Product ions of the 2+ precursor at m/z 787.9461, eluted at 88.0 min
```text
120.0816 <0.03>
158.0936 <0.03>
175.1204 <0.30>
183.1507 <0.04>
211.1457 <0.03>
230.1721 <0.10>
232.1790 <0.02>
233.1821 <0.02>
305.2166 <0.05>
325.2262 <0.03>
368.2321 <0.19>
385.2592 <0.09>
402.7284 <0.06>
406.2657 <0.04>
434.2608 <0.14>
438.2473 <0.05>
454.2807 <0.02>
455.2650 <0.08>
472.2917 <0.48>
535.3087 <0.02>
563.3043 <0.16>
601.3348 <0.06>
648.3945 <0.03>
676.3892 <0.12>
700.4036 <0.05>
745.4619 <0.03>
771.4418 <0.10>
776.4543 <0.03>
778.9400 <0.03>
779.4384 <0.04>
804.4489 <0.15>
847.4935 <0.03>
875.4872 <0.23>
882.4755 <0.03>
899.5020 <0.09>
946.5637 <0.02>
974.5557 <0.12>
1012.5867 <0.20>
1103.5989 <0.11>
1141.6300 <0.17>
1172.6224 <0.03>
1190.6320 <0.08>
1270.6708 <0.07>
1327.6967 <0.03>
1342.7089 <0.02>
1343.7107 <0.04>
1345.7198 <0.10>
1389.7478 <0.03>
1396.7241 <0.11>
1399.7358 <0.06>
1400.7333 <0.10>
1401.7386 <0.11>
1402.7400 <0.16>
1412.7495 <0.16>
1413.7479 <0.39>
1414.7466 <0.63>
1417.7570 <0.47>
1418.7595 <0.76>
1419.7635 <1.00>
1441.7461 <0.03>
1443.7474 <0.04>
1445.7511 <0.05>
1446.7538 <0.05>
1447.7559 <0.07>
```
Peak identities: 158.0936 (y1-NH3); 175.1204 (y1); 183.1507 (internal-PL-CO); 211.1457 (internal-PL); 305.2166 (cleaved tag); 368.2321 (y3-NH3); 385.2592 (y3); 406.2657 (a1); 434.2608 (b1); 454.2807 (y4-H2O); 455.2650 (y4-NH3); 472.2917 (y4); 535.3087 (a2); 563.3043 (b2); 601.3348 (y5); 648.3945 (a3); 676.3892 (b3); 700.4036 (y6); 771.4418 (y7); 776.4543 (a4); 778.9400 (precursor-H2O++); 779.4384 (precursor-NH3++); 804.4489 (b4); 847.4935 (a5); 875.4872 (b5); 882.4755 (y8-NH3); 899.5020 (y8); 946.5637 (a6); 974.5557 (b6); 1012.5867 (y9); 1103.5989 (b7); 1141.6300 (y10); 1172.6224 (b8-H2O); 1190.6320 (b8)
Ranking:
#1 [TMTpro]-EELQAVESPLR (confidence 99%)
Elemental formula: C62[13C]7H116N16[15N]2O23; Precursor error: +8.9 ppm; Share of listed intensity explained: 41%; Source protein: Constitutive coactivator of peroxisome proliferator-activated receptor gamma (Fam120b, Q6RI63); Residues: 586-596

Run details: Sample source (organism): Mus musculus. Digestion enzyme: trypsin. Instrument and fragmentation method: Orbitrap Exploris 480, HCD.